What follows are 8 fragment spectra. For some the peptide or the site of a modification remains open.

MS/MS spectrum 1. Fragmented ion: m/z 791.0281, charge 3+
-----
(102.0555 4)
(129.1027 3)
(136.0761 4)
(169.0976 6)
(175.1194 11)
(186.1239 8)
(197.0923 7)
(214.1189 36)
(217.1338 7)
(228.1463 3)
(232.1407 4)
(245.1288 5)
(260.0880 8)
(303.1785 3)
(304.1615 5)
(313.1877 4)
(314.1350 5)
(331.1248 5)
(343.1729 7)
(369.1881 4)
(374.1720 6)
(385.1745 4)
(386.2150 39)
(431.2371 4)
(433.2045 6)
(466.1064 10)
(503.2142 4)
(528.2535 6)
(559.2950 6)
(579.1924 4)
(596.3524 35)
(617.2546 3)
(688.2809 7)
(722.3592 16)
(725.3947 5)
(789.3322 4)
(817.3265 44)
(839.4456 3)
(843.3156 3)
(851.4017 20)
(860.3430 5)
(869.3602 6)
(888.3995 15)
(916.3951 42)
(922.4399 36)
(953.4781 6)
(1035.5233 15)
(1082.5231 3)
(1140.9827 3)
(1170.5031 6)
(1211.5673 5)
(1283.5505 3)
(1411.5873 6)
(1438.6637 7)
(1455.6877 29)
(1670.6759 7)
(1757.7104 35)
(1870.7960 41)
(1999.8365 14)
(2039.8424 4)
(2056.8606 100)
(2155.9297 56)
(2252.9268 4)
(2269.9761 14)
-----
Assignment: ARN[+0.9840]GGAC[+57.0215]EVPFEENNEPIPNR, probability 98%
Elemental formula: C98H151N31O36S | Calculated monoisotopic mass: 2370.0659 Da | Mass error: -1.4 ppm | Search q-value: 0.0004
Assignments:
Imm-E	102.0555
y1	175.1194
b2	228.1463
b3	343.1729
y3-NH3	369.1881
internal-PFE	374.1720
y3	386.2150
internal-PFEE	503.2142
b6	528.2535
y5	596.3524
internal-PFEEN	617.2546
b7	688.2809
y6	725.3947
a8	789.3322
b8	817.3265
y7	839.4456
a9	888.3995
b9	916.3951
y8	953.4781
y9	1082.5231
y10	1211.5673
y12-NH3	1438.6637
y12	1455.6877
b16-H2O	1757.7104

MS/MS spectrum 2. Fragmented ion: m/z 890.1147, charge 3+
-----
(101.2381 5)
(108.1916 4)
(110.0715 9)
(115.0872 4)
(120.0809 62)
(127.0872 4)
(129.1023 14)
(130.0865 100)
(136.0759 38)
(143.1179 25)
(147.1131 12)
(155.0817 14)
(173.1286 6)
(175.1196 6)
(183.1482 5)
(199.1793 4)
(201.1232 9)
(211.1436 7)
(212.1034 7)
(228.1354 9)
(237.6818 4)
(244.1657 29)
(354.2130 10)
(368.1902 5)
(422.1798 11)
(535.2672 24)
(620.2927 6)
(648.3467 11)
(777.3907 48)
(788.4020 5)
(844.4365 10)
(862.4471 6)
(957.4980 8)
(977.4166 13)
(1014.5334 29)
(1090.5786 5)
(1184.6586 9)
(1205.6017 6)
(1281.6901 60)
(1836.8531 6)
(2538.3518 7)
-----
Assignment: YEASQGNNLYVFPGIGLGC[+57.0215]AIAQPK selected as M+1, probability 90%
Elemental formula: C120H183N31O36S | Calculated monoisotopic mass: 2666.3163 Da | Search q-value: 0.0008
Assignments:
Imm-F	120.0809
internal-PG-CO	127.0872
y1-H2O	129.1023
y1-NH3	130.0865
Imm-Y	136.0759
y1	147.1131
internal-PG	155.0817
internal-NL	228.1354
y2	244.1657
y3-H2O	354.2130
y8	844.4365
b9	977.4166
y10	1014.5334
y12	1184.6586
y13	1281.6901

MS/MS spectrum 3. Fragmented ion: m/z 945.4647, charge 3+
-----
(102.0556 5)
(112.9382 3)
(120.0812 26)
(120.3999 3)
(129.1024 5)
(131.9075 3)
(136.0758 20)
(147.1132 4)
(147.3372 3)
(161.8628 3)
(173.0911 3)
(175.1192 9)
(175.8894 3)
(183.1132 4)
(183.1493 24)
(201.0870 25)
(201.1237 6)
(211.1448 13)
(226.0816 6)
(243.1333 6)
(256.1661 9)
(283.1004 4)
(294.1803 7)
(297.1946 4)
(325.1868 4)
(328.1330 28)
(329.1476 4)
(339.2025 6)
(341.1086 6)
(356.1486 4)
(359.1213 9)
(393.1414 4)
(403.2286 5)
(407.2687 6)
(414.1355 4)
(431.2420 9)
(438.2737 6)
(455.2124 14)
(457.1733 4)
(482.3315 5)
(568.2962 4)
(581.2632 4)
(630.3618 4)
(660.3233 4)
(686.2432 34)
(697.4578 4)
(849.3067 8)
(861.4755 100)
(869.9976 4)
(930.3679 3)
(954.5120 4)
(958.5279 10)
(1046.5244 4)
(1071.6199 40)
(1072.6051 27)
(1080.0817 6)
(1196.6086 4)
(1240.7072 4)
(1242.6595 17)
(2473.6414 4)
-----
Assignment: C[+39.9949]LAENDYVTTLSLEGNPIPEEVIFK, probability 40%; alternatively none of these, probability 60%
Assignments:
Imm-E	102.0556
Imm-F	120.0812
y1-H2O	129.1024
Imm-Y	136.0758
y1	147.1132
internal-AE-CO	173.0911
internal-VT-H2O	183.1132
internal-PI-CO	183.1493
internal-AE	201.0870
internal-VT	201.1237
internal-PI	211.1448
internal-LE	243.1333
y2	294.1803
internal-NPI	325.1868
b3	328.1330
internal-END-H2O	341.1086
internal-PEE	356.1486
internal-END	359.1213
internal-NDY	393.1414
y3	407.2687
y7²⁺	431.2420
internal-PEEV	455.2124
b4	457.1733
internal-PEEVI	568.2962
b6	686.2432
b7	849.3067
y7	861.4755
b8-H2O	930.3679
y9	1071.6199
y11	1242.6595

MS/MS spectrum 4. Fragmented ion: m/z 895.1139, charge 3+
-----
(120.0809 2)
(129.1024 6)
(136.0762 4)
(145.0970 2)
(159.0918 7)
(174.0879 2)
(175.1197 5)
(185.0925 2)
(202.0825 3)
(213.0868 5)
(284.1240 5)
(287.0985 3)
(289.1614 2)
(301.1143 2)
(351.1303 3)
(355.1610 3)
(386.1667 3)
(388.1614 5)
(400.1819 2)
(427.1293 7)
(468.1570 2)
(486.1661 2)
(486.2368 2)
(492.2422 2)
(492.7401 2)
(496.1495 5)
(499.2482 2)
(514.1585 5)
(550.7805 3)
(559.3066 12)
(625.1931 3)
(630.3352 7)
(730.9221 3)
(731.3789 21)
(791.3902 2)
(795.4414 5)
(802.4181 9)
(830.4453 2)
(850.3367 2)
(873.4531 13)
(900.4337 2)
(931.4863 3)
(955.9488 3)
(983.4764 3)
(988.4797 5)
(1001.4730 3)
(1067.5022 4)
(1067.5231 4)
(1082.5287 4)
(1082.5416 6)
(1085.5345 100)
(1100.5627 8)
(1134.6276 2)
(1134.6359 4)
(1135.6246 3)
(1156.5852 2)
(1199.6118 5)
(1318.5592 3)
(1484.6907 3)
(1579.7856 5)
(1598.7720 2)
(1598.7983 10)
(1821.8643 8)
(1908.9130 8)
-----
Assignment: NSWK[+14.0157]PC[+57.0215]LTVVGDNLPDAATAGNVNR, probability 85%; alternatively none of these, probability 15%
Elemental formula: C114H183N35O38S | Calculated monoisotopic mass: 2682.3184 Da | Mass error: +0.5 ppm | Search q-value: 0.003
Assignments:
Imm-W	159.0918
a2	174.0879
y1	175.1197
internal-PD-CO	185.0925
b2	202.0825
internal-PD	213.0868
internal-PDA	284.1240
internal-GDN	287.0985
y2	289.1614
internal-PDAA	355.1610
internal-VGDN	386.1667
b3	388.1614
internal-GDNL	400.1819
y10-NH3²⁺	486.2368
b8-H2O²⁺	492.2422
b8-NH3²⁺	492.7401
b9²⁺	550.7805
y6	630.3352
y7	731.3789
b14-NH3²⁺	791.3902
y8	802.4181
y9	873.4531
b7	900.4337
b8-H2O	983.4764
y10	988.4797
b8	1001.4730
y11-H2O	1067.5231
b21-H2O²⁺	1082.5287
b9-H2O	1082.5416
y11	1085.5345
b9	1100.5627
b10	1199.6118
y15	1484.6907
b14	1598.7983

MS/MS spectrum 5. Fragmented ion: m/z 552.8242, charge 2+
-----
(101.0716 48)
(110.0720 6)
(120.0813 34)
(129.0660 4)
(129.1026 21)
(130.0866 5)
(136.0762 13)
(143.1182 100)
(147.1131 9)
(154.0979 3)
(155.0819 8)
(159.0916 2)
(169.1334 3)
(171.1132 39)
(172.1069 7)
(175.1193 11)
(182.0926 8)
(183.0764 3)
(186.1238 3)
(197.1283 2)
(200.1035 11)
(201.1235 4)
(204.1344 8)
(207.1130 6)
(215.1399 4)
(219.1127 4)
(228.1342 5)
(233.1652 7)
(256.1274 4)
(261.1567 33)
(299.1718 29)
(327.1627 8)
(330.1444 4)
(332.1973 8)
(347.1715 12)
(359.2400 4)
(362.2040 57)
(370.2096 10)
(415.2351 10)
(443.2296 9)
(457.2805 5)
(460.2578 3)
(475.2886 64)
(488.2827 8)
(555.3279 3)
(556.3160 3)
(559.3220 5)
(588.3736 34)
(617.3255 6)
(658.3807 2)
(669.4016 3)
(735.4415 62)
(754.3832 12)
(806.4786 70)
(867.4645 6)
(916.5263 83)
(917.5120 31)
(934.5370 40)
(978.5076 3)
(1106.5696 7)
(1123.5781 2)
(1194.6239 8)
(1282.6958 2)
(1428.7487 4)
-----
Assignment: AVQAFILTGGK, probability 99%
Elemental formula: C51H85N13O14 | Calculated monoisotopic mass: 1103.6339 Da | Mass error: -0.0 ppm | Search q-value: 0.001
Assignments:
Imm-Q	101.0716
Imm-F	120.0813
y1-H2O	129.1026
y1-NH3	130.0866
a2	143.1182
y1	147.1131
b2	171.1132
internal-QA-CO	172.1069
y2-H2O	186.1238
internal-LT-H2O	197.1283
internal-QA	200.1035
y2	204.1344
internal-LT	215.1399
internal-AF	219.1127
internal-VQ	228.1342
y3	261.1567
b3	299.1718
internal-AFI	332.1973
internal-QAF	347.1715
y4	362.2040
b4	370.2096
y5-H2O	457.2805
internal-QAFI	460.2578
y5	475.2886
y6	588.3736
y7	735.4415
y8	806.4786
y9-H2O	916.5263
y9-NH3	917.5120
y9	934.5370

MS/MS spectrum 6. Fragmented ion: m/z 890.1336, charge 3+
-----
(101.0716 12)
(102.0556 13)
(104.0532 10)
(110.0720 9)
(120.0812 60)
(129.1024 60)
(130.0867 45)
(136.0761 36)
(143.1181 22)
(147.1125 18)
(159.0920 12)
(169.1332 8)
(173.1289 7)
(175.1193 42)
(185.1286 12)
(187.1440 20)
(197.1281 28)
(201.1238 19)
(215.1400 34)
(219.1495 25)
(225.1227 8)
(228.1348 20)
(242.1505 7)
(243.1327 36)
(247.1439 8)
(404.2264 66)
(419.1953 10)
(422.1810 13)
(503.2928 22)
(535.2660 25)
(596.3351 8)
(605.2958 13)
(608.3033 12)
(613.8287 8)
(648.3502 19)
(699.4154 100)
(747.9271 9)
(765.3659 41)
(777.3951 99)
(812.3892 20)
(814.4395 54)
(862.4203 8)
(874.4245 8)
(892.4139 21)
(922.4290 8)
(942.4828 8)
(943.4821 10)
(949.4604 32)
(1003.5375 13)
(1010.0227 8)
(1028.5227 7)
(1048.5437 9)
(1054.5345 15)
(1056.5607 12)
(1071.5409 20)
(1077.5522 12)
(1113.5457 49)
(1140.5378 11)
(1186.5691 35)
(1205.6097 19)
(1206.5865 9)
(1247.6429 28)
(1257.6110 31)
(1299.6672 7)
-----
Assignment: ELLEKEIEELALADQEDPVVTQR selected as M+1, probability 99%
Elemental formula: C115H191N29O43 | Calculated monoisotopic mass: 2666.3651 Da | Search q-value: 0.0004
Assignments:
Imm-Q	101.0716
a1	102.0556
y1	175.1193
a2	215.1400
b2-H2O	225.1227
b2	243.1327
y3	404.2264
y4	503.2928
b5-NH3	596.3351
b10²⁺	613.8287
y6	699.4154
y7	814.4395
y8	943.4821
y9	1071.5409
y10	1186.5691
y11	1257.6110

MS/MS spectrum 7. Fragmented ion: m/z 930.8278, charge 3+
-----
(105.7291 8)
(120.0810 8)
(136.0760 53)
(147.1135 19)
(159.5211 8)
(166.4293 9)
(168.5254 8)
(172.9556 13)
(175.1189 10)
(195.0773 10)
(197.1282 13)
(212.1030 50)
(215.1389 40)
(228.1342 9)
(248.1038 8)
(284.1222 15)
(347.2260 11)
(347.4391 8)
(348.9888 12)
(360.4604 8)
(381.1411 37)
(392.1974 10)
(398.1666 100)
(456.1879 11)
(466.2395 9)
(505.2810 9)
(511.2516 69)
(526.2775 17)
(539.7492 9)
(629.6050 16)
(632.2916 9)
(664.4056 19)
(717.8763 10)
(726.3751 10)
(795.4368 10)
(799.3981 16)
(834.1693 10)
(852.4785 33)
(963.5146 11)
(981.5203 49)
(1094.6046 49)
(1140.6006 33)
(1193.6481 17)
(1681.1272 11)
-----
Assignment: NPADLPWGK[+57.0215]LGVEYVIESTGLFTVK, probability 30%; alternatively none of these, probability 70%
Assignments:
Imm-F	120.0810
Imm-Y	136.0760
y1	147.1135
b2-NH3	195.0773
b2	212.1030
internal-PAD	284.1222
y3	347.2260
b4-NH3	381.1411
b4	398.1666
b5	511.2516
internal-PWGK[+57.0215]	526.2775
y6	664.4056
b13²⁺	717.8763
b14²⁺	799.3981
y8	852.4785
y9-H2O	963.5146
y9	981.5203
y10	1094.6046
y20²⁺	1140.6006

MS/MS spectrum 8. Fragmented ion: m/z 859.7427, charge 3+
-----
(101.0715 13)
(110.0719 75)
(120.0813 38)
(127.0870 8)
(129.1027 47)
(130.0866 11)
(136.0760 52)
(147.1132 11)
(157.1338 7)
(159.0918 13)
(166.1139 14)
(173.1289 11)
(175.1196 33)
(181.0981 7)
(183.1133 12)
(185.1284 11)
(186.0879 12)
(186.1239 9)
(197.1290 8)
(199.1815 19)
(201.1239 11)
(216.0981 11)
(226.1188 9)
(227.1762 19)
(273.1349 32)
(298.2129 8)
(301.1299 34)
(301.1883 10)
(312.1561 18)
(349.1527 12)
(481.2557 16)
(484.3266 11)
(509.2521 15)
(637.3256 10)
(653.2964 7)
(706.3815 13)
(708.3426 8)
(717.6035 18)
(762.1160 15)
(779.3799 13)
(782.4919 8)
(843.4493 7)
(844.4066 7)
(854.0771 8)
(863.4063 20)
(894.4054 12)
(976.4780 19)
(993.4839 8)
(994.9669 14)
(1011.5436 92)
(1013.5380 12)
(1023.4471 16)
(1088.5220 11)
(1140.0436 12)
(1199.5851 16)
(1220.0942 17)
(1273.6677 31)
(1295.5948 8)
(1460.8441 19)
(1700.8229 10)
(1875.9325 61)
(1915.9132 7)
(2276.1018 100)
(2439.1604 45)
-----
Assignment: HYSTVTSIGSC[+57.0215]GDFLFTSGLDRR selected as M+1, probability 65%; alternatively none of these, probability 35%
Assignments:
Imm-H	110.0719
Imm-F	120.0813
Imm-Y	136.0760
y2²⁺	166.1139
y1	175.1196
a2	273.1349
b2	301.1299
y15²⁺	844.4066
y22²⁺	1220.0942
y21	2276.1018
y22	2439.1604

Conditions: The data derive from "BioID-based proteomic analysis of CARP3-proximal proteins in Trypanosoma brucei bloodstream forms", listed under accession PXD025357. Origin (species): Trypanosoma brucei. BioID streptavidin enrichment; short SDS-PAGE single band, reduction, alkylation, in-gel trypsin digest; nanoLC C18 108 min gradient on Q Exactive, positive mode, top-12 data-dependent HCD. Cleavage enzyme: trypsin. Mass spectrometer used: Q Exactive. Fragment m/z values are singly charged equivalents where a charge could be assigned, and as recorded otherwise.